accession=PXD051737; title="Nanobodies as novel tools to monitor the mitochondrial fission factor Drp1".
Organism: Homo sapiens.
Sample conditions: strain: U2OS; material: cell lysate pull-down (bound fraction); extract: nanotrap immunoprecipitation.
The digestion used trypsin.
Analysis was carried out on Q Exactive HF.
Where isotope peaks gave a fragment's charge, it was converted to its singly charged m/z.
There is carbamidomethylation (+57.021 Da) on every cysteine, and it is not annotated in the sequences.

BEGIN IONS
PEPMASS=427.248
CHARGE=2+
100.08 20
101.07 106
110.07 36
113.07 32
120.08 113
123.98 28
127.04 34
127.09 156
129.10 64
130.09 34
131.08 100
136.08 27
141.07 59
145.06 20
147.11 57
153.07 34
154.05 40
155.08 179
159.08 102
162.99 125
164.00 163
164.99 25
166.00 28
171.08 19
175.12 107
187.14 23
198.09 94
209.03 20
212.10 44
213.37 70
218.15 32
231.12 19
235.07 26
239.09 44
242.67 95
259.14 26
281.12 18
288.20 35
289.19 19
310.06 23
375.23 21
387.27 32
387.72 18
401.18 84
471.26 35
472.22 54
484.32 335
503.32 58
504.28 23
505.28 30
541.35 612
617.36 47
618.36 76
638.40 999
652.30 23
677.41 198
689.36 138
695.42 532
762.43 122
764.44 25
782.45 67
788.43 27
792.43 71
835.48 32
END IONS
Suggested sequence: ASGPGPVIR (99%)
Modified residues: none
Formula: C37H64N12O11
Calculated mass: 852.4818 Da
Share of listed intensity explained: 60%
Bond coverage: 8 of 8
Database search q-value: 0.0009
Source protein: EZH inhibitory protein (EZHIP, Q86X51)
Residues the ladder does not order: none
Peak identities:
ion	m/z
y6	638.40
y5	541.35
y7	695.42
y4	484.32
internal GP	155.08
internal GP-CO	127.09
y1	175.12
b2	159.08
a2	131.08
y4(2+)	242.67
b3-H2O	198.09
y8	782.45
b2-H2O	141.07
internal GPG	212.10
y2	288.20
y3	387.27
y8-H2O	764.44
internal SG	145.06